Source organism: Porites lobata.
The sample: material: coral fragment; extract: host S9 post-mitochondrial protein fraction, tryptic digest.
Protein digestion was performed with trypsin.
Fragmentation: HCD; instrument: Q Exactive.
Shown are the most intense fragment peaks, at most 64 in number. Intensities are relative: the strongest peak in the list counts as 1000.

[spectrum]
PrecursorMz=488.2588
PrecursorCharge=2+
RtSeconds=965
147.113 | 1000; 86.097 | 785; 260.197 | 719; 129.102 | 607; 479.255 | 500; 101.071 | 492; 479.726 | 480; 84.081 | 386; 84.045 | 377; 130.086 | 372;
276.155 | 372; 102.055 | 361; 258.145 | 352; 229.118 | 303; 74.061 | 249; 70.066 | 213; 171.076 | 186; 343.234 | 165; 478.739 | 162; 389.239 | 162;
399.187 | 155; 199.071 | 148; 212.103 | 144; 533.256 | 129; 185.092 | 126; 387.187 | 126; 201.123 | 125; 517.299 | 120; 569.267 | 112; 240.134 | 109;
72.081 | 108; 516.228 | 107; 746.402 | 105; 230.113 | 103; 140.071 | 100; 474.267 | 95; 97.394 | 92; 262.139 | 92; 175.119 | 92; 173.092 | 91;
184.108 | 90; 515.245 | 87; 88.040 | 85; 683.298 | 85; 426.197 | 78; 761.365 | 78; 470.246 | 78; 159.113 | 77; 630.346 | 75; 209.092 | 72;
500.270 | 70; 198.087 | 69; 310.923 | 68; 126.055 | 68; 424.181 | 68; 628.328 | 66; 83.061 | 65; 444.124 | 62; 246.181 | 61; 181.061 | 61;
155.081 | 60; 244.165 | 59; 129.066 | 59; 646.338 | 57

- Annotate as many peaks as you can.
    147.113 y1 +K
  276.155 y2 +E
  389.239 y3 +I
  517.299 y4 +Q
  746.402 y6 +TQ
  230.113 b2 +QT
  129.102 y1-H2O
  130.086 y1-NH3
  258.145 y2-H2O
  500.270 y4-NH3
  628.328 y5-NH3
  212.103 b2-H2O
  569.267 b5-H2O
  101.071 a1
  479.255 p-H2O 2+
  74.061 Imm-T
  84.045 Imm-E-H2O
  84.081 Imm-K-NH3
  86.097 Imm-L/I
  102.055 Imm-E

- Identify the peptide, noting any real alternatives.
  QTTQQIEK
How sure: 99%

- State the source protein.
  Uncharacterized protein (PLOB_00002205, A0ABN8Q518), residues 463 to 470.

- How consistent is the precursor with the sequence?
  A theoretical m/z of 488.2589 puts the error at -0.2 ppm.

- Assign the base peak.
  The signal at m/z 147.113 is annotated y1: the last residue (K), charge 1+.

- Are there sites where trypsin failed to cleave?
  No site was missed.